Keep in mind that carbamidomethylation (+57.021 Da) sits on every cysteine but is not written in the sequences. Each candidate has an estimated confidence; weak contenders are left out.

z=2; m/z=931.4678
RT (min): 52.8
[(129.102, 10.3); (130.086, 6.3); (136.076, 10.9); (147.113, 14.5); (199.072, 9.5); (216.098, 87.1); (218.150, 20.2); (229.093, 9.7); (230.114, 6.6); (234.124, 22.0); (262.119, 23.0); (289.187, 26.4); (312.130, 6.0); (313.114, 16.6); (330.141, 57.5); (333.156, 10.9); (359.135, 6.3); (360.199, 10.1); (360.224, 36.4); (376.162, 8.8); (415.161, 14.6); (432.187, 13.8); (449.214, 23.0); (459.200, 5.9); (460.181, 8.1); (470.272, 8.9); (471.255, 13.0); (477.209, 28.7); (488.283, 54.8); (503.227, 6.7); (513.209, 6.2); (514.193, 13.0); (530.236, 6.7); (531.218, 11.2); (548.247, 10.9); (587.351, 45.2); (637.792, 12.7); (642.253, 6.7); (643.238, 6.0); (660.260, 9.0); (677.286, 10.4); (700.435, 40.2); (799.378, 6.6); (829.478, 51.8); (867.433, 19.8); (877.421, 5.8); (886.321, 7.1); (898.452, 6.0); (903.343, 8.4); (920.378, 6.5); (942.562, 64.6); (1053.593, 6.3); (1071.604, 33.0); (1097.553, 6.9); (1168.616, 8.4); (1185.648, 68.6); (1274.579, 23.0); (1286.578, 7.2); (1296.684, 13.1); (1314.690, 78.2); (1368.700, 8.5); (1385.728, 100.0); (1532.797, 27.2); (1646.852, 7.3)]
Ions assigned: 129.102: y1-H2O, 130.086: y1-NH3, 147.113: y1, 199.072: b2-NH3, 216.098: b2, 218.150: y2, 229.093: internal NN, 234.124: internal NF-CO, 262.119: internal NF, 289.187: y3, 312.130: b3-H2O, 313.114: b3-NH3, 330.141: b3, 333.156: internal NFA, 360.224: y4, 376.162: internal NNF, 449.214: a4, 459.200: b4-H2O, 460.181: b4-NH3, 471.255: y5-NH3, 477.209: b4, 488.283: y5, 530.236: b5-H2O, 531.218: b5-NH3, 548.247: b5, 587.351: y6, 660.260: b6-NH3, 677.286: b6, 700.435: y7, 829.478: y8, 903.343: b8-NH3, 920.378: b8, 942.562: y9, 1053.593: y10-H2O, 1071.604: y10, 1168.616: y11-NH3, 1185.648: y11, 1296.684: y12-H2O, 1314.690: y12, 1368.700: y13-NH3, 1385.728: y13, 1532.797: y14, 1646.852: y15
Possible sequences:
#1 TNNFAENELELVQAAAK, probability 0.99
Intensity explained: 84%; Backbone bonds with an ion: 15 of 16; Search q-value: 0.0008; Protein match: Photosystem I reaction center subunit IV (psaE, P12975); Protein positions: 58-74; Precursor neutral mass: 1860.921 Da; Cleavage: one end was not made by the enzyme; Order not shown by the fragments: T1-N2

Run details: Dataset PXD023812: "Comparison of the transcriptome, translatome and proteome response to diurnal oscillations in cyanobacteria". The material is from Synechocystis sp. PCC 6803 substr. GT-I. Experimental condition: strain: PCC 6803 substrain GT-I; material: cells; medium: BG-11; setting: turbidostat photobioreactor, artificial day-night light regime, 7% CO2. Digestion of the proteins employed trypsin. Fragmentation was carried out by HCD, with Q Exactive HF as the instrument.